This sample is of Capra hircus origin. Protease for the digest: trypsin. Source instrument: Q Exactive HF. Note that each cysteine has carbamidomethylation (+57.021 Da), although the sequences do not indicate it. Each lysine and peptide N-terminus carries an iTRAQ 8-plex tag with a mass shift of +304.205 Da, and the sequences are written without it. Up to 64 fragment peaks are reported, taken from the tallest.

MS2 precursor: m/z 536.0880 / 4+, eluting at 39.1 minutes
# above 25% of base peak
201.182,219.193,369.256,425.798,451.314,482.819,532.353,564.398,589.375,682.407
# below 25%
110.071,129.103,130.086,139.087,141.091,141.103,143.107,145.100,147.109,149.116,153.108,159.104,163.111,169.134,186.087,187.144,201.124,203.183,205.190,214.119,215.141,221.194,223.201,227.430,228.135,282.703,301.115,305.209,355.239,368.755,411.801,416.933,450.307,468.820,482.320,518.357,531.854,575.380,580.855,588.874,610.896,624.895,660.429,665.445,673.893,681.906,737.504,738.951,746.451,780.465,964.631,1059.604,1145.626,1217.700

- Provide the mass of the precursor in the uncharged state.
  With 1.00728 as the proton mass, (m/z − 1.00728) × 4 = 2140.323 Da.

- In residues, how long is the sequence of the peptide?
  11 amino acid residues.

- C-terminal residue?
  Lysine, i.e. K.

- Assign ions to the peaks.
  y1 (451.314), y2 (564.398), y2++ (282.703), y3 (665.445), b1 (737.504), b1++ (369.256), b2++ (425.798), b3 (964.631), b3++ (482.819), b4++ (532.353), b5++ (589.375), b6++ (624.895), b7++ (682.407), b8++ (738.951), b5-NH3++ (580.855), b7-NH3++ (673.893), b9-H2O++ (780.465), NA internal (186.087), NV internal (214.119), tag ion (305.209)

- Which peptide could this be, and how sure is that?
  * KLNVNADLTIK (99%)

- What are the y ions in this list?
  y1, y2 and y3.

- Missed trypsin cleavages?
  1 found, after K1.